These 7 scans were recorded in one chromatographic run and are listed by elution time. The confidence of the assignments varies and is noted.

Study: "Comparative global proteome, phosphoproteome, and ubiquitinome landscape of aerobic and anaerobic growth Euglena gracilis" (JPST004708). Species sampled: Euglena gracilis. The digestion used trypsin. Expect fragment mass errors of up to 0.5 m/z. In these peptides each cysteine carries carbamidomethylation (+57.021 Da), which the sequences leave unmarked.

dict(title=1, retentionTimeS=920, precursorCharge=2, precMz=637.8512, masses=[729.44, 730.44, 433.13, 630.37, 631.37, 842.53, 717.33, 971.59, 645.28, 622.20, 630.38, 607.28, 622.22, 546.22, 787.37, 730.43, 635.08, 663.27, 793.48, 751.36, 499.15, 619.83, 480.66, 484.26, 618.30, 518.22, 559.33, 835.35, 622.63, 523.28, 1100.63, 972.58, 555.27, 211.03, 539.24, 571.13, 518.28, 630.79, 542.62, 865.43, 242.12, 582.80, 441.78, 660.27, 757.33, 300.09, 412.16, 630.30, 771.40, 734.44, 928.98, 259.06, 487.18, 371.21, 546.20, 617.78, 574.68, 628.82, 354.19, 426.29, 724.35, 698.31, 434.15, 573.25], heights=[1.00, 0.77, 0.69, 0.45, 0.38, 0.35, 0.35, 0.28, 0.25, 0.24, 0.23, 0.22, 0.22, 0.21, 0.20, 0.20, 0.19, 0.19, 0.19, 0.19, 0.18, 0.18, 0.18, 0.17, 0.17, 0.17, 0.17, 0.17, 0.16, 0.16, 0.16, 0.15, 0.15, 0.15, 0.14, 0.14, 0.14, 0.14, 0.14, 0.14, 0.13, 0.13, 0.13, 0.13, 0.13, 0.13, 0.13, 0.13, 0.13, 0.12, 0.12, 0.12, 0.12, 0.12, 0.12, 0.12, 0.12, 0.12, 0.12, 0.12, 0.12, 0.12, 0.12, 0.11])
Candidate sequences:
1. SSEEIVAAVK(gg)K: high, 90%
2. SSEEIVAAVKK(gg): very low, 5%
These differ only in where the modification sits.
Calculated mass: 1273.6878 Da
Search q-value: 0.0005
Order not fixed by the main ion series: V9-K11
Interpreted peaks, taking the likeliest candidate:
729.44 → y6
433.13 → b4
630.37 → y5
842.53 → y7
971.59 → y8
645.28 → b6
546.22 → b5
787.37 → b8
730.43 → y6 13C
559.33 → y4
1100.63 → y9
972.58 → y8 13C
371.21 → y2-H2O
628.82 → precursor-H2O²⁺
698.31 → b7-H2O
434.15 → b4 13C

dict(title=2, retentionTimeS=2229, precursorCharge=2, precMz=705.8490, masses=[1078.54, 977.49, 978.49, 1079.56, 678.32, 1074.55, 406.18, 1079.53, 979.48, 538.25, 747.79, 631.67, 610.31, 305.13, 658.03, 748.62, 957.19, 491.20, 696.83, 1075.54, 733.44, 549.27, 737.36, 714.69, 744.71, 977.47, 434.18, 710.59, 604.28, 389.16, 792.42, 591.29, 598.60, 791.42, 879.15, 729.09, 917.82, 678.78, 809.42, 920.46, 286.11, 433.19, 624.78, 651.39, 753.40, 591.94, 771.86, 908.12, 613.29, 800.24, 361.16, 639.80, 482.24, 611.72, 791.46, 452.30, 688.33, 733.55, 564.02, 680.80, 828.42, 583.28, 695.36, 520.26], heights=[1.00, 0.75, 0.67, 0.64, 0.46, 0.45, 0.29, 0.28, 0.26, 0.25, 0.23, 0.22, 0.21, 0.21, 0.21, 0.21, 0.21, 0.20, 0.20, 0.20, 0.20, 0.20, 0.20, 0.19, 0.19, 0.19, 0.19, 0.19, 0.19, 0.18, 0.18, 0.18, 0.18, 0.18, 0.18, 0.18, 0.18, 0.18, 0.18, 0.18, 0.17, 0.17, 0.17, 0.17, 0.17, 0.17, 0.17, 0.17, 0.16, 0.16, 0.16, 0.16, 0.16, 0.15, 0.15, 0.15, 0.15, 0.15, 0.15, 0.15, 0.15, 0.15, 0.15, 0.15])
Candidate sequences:
1. GGAFTGEISAEMIK: very high, 99%
Calculated mass: 1409.6861 Da
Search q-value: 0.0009
Order not fixed by the main ion series: G1-A3, E11-K14
Interpreted peaks:
1078.54 → y10
977.49 → y9
678.32 → y6
406.18 → a5
1079.53 → y10 13C
305.13 → a4
491.20 → b6
696.83 → precursor-H2O²⁺
733.44 → b8
434.18 → b5
591.29 → y5
791.42 → y7
920.46 → y8
613.29 → y11²⁺
520.26 → y4

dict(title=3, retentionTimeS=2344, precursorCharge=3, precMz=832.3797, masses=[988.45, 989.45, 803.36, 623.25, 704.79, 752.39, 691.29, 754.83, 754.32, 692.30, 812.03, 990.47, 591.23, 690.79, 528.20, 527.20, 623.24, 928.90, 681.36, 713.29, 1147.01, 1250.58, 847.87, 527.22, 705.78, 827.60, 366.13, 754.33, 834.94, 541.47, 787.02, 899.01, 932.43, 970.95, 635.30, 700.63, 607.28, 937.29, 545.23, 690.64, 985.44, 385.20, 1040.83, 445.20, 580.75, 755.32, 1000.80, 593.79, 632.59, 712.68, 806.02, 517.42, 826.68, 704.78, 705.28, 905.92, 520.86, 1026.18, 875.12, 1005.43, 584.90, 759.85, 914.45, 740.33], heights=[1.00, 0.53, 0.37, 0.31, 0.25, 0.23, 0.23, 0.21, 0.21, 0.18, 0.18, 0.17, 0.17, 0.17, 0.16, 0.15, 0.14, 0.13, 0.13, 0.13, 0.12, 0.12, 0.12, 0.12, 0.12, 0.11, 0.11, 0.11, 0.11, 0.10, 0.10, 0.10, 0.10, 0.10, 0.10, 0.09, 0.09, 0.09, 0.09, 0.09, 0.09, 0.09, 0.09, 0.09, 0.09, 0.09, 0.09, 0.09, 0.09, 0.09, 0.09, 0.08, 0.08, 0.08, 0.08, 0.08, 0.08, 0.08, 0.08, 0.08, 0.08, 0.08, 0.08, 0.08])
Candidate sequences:
1. VTHLMVACEGM(ox)YVGQYIYCGK: high, 85%
Calculated mass: 2494.1153 Da
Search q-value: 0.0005
Order not fixed by the main ion series: V1-V6, C8-M11, G14-Q15, Y18-K21
Interpreted peaks:
988.45 → y8
989.45 → y8 13C
803.36 → y6
623.25 → b11²⁺
704.79 → b12²⁺
752.39 → b7
754.83 → b13²⁺
527.20 → y4
928.90 → b16²⁺
681.36 → b6
1250.58 → y10
985.44 → b17²⁺
826.68 → precursor-H2O³⁺

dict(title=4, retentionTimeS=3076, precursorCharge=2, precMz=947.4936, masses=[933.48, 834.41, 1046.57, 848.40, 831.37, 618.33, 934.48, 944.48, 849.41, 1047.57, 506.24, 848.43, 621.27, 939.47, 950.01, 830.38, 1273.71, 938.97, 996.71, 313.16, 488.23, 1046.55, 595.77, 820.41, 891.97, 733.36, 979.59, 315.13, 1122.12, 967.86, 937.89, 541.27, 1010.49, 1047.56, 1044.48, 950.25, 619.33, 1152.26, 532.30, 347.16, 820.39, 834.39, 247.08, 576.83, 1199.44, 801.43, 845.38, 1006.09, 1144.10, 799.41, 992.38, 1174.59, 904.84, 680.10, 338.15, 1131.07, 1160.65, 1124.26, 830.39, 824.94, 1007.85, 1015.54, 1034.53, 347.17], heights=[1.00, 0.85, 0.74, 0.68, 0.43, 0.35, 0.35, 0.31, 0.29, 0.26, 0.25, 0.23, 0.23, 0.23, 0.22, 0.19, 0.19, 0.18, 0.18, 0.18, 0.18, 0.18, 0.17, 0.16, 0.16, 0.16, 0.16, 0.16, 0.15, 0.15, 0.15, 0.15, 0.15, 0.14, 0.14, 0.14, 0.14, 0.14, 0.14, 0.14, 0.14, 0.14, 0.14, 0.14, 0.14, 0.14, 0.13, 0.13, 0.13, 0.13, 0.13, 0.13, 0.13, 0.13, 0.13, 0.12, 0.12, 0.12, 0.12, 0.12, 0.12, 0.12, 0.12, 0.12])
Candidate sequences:
1. SGTIFDNIIVTDSLAEAK: very high, 99%
Calculated mass: 1892.9731 Da
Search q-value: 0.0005
Order not fixed by the main ion series: S1-T3, I4-F5, N7-I8, S13-A15, E16-K18
Interpreted peaks:
933.48 → y9
834.41 → y8
1046.57 → y10
848.40 → b8
831.37 → b8-NH3
618.33 → y6
934.48 → y9 13C
944.48 → b9-NH3
506.24 → b5
621.27 → b6
830.38 → b8-H2O
1273.71 → y12
488.23 → b5-H2O
820.41 → a8
733.36 → y7
1047.56 → y10 13C
619.33 → y6 13C
347.16 → y3
824.94 → y15²⁺

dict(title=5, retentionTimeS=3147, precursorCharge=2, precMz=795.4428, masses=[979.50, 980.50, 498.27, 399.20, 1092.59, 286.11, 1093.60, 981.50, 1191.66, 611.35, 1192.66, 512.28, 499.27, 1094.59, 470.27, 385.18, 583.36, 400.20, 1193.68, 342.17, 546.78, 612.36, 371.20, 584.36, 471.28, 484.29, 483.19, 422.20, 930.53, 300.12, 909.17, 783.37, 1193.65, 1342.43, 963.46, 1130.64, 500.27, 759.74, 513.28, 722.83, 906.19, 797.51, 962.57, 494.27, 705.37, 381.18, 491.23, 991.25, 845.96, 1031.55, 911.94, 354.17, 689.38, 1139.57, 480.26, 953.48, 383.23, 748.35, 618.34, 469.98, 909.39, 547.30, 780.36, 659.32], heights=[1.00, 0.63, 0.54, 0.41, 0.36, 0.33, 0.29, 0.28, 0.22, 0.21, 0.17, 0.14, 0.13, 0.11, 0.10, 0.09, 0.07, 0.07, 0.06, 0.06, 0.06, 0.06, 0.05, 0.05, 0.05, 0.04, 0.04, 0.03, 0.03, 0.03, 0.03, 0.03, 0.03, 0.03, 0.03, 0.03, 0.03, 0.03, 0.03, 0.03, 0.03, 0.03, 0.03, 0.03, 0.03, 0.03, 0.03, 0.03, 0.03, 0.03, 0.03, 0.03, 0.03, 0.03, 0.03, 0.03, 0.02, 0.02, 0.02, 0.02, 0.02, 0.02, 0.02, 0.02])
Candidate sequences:
1. GVEIVLPVDFVTSSK: high, 90%
Calculated mass: 1588.8712 Da
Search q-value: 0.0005
Order not fixed by the main ion series: G1-E3, P7-V8, D9-V11, T12-K15
Interpreted peaks:
979.50 → y9
980.50 → y9 13C
498.27 → b5
399.20 → b4
1092.59 → y10
286.11 → b3
1093.60 → y10 13C
1191.66 → y11
611.35 → b6
1192.66 → y11 13C
499.27 → b5 13C
470.27 → a5
583.36 → a6
400.20 → b4 13C
546.78 → y10²⁺
612.36 → b6 13C
371.20 → a4
422.20 → y4
783.37 → y7
381.18 → b4-H2O
480.26 → b5-H2O

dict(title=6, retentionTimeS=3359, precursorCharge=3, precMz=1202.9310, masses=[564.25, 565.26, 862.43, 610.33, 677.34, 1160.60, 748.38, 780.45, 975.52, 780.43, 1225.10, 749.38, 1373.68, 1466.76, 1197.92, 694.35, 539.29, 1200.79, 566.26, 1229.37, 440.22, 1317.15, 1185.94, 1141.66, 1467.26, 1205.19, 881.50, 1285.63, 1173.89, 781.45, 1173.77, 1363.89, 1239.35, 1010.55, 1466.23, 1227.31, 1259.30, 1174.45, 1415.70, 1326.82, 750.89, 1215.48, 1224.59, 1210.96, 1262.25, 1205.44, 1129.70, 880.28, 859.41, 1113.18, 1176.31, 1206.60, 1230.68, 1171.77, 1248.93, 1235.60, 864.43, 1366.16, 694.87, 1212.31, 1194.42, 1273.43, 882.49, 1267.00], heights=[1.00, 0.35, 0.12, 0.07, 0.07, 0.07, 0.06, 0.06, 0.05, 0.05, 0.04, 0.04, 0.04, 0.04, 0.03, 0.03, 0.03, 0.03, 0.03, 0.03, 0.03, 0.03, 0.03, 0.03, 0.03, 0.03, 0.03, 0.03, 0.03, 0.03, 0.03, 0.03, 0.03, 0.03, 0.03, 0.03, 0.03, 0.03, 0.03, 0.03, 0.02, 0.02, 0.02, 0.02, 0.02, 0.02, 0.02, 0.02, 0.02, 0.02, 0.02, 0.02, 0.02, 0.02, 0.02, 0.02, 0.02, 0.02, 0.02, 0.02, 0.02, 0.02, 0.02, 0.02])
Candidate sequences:
1. TMMGNTLLLDNALATMGAGLPSCIAAK(gg)LVYPER: low, 60%
Interpreted peaks:
564.25 → y4
565.26 → y4 13C
862.43 → b8
1160.60 → y9
975.52 → b9
1259.30 → y23²⁺

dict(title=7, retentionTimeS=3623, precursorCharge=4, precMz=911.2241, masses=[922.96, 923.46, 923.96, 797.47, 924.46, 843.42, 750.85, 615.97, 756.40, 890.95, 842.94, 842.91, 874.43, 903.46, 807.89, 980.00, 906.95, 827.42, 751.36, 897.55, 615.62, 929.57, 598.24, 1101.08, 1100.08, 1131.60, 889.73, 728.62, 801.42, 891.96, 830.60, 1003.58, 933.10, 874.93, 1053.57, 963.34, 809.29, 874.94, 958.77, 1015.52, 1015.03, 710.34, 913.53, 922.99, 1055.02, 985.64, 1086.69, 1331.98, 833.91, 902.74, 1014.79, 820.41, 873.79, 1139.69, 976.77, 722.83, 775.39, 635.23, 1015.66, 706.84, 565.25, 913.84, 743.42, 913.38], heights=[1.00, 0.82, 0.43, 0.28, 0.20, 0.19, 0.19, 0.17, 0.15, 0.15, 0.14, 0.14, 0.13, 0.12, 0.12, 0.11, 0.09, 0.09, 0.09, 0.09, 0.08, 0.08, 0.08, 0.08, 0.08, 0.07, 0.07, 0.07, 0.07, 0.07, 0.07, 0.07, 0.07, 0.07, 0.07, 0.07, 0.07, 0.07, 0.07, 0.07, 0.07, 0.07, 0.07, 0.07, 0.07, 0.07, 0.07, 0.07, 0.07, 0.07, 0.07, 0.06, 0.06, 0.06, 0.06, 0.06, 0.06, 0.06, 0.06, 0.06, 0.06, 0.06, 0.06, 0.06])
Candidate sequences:
1. QGLDM(ox)LRPVGTCVGIALPPGEFSVDLFSMILHR: high, 90%
Calculated mass: 3640.8568 Da
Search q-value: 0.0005
Order not fixed by the main ion series: Q1-R7, P8-V13, P19-G20, E21-V24, D25-L26, S28-R33
Interpreted peaks:
922.96 → y16²⁺
797.47 → y13²⁺
843.42 → b16²⁺
750.85 → b14²⁺
615.97 → y10²⁺ or y16³⁺
756.40 → y6
890.95 → b17-NH3²⁺ or b17-H2O²⁺
874.43 → y15²⁺
903.46 → y7
807.89 → b15²⁺
980.00 → y17²⁺
906.95 → precursor-H2O⁴⁺
1100.08 → y20²⁺
1131.60 → y9
830.60 → b7
1015.03 → y18²⁺